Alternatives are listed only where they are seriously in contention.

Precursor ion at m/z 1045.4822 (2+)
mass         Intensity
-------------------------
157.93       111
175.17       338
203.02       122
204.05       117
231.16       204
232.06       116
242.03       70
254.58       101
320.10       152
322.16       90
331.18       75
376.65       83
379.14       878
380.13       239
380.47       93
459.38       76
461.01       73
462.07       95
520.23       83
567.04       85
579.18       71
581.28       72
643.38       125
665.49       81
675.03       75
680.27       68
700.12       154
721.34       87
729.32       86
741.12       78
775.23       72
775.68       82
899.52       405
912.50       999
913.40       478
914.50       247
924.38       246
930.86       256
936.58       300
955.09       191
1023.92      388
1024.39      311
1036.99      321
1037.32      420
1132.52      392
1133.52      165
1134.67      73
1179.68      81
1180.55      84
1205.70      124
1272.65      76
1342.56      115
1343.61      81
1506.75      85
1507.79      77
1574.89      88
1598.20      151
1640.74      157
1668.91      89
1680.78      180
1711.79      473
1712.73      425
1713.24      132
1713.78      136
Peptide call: TEYSSYARPGPVGSGSDFGR
Certainty: 90%
Elemental formula: C90H132N26O32; Mass error: -0.1 ppm; Intensity explained: 32%; Measured neutral mass: 2088.950 Da; Order not shown by the fragments: T1-E2, Y3-Y6, A7-R8, P9-G15, S16-D17, F18-G19
Ion assignments: 175.17: y1, 203.02: a2, 231.16: b2, 379.14: y3, 380.13: y3 isotope, 567.04: y12++, 581.28: y5, 680.27: y14++, 1037.32: parent-NH3++, 1132.52: y12, 1133.52: y12 isotope, 1711.79: b17, 1712.73: b17 isotope

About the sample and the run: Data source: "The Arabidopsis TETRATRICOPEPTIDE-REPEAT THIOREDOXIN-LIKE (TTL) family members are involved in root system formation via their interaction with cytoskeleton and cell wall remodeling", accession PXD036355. Origin (species): Arabidopsis thaliana. Conditions of this sample: material: seedlings (2-week-old); extract: anti-GFP immunoprecipitate. The proteins were cleaved with trypsin. What were the spectra measured on? Orbitrap Fusion. Low-resolution MS/MS; allow 0.5 m/z on fragment masses.